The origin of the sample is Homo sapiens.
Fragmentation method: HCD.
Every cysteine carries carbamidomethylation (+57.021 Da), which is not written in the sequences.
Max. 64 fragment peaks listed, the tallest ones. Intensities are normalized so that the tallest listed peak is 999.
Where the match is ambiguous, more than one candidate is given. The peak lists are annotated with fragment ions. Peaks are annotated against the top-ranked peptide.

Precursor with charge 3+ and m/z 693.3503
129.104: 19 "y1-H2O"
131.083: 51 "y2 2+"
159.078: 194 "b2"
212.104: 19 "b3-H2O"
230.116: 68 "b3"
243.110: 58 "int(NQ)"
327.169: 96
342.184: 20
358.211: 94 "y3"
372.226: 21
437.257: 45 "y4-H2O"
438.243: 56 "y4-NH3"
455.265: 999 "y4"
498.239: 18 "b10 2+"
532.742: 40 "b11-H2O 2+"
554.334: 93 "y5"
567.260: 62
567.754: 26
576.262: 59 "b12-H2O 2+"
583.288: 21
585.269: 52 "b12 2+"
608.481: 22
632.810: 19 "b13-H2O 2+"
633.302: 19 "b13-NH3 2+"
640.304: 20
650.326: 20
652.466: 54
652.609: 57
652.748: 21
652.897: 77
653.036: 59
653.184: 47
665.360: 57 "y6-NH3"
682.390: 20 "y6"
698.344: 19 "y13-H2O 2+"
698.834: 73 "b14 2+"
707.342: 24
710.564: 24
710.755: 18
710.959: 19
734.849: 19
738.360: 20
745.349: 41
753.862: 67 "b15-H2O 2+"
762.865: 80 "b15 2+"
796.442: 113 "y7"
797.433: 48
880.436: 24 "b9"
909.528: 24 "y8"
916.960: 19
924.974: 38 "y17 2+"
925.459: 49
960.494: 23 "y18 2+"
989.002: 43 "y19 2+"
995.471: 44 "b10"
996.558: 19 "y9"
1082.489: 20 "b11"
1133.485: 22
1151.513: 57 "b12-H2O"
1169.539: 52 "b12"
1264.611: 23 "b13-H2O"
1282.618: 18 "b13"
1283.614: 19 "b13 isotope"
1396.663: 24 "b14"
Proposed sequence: TGAGLQHSQDSSLNQVPPNK
Probability correct: 99%
Molecular formula: C86H140N28O32
Calculated mass: 2077.0188 Da
Taxon: Homo sapiens
Observed mass: 2077.029 Da